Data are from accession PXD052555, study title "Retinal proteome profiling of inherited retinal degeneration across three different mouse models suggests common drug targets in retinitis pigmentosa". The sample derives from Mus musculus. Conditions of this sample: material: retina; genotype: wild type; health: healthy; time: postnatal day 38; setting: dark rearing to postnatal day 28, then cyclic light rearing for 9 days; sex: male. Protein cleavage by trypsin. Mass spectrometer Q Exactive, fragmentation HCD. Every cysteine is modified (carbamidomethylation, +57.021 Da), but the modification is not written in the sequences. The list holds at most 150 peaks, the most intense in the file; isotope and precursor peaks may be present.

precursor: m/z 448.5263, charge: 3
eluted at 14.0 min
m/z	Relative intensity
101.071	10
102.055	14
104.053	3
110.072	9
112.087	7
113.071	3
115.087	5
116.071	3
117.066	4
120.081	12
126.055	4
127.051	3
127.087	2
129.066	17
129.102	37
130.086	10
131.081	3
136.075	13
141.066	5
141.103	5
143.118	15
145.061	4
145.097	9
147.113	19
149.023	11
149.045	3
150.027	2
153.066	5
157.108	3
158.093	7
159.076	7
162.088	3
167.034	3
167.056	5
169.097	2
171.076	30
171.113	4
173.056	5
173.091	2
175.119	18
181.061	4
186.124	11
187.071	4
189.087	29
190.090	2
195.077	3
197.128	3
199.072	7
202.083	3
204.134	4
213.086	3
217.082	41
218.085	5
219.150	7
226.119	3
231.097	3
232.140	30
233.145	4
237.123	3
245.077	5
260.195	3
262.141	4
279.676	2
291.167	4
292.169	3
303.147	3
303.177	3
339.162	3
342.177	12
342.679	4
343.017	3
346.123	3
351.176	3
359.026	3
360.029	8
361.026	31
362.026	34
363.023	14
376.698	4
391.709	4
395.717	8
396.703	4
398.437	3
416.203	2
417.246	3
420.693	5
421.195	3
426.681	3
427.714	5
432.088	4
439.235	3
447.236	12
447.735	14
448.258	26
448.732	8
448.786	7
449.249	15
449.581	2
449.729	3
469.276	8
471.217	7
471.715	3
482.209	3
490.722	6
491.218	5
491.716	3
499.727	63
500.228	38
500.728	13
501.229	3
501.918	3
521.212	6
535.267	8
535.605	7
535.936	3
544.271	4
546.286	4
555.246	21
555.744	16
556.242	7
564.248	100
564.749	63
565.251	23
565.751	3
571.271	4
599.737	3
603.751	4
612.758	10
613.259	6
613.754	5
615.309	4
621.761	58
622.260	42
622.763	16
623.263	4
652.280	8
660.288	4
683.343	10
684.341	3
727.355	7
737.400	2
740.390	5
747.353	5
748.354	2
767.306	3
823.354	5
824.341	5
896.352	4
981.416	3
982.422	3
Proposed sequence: TDEGTYRCEGR
Estimated confidence: near certain, 99%
Other candidates: none found
Modifications: only the fixed ones; Molecular formula: C52H82N18O22S; Bond coverage: 9 of 10; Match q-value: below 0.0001; From protein: Neural cell adhesion molecule 1 (Ncam1, P13595); Taxon: Mus musculus; Observed mass: 1342.557 Da
Ion assignments: 102.06 = imm. E | 112.09 = imm. R-NH3 | 131.08 = int. GT-CO | 136.08 = imm. Y | 141.07 = int. GT-H2O | 157.11 = y1-H2O | 158.09 = y1-NH3 | 159.08 = int. GT | 175.12 = y1 | 187.07 = int. EG | 189.09 = a2 | 190.09 = a2 M+1 | 199.07 = b2-H2O | 217.08 = b2 | 218.09 = b2 M+1 | 232.14 = y2 | 233.15 = y2 M+1 | 245.08 = int. DE | 339.16 = y5^2 | 346.12 = b3 | 420.69 = y6^2 | 421.20 = y6^2 M+1 | 471.22 = y7^2 | 471.72 = y7^2 M+1 | 490.72 = y8-H2O^2 | 499.73 = y8^2 | 500.23 = y8^2 M+1 | 500.73 = y8^2 M+2 | 501.23 = y8^2 M+3 | 521.21 = y4 | 555.25 = y9-H2O^2 | 555.74 = y9-H2O^2 M+1 | 556.24 = y9-H2O^2 M+2 | 564.25 = y9^2 | 564.75 = y9^2 M+1 | 565.25 = y9^2 M+2 | 565.75 = y9^2 M+3 | 612.76 = y10-H2O^2 | 613.26 = y10-H2O^2 M+1 | 613.75 = y10-H2O^2 M+2 | 621.76 = y10^2 | 622.26 = y10^2 M+1 | 622.76 = y10^2 M+2 | 623.26 = y10^2 M+3 | 660.29 = y5-NH3 | 823.35 = b7 | 981.42 = y8-NH3 | 982.42 = y8-NH3 M+1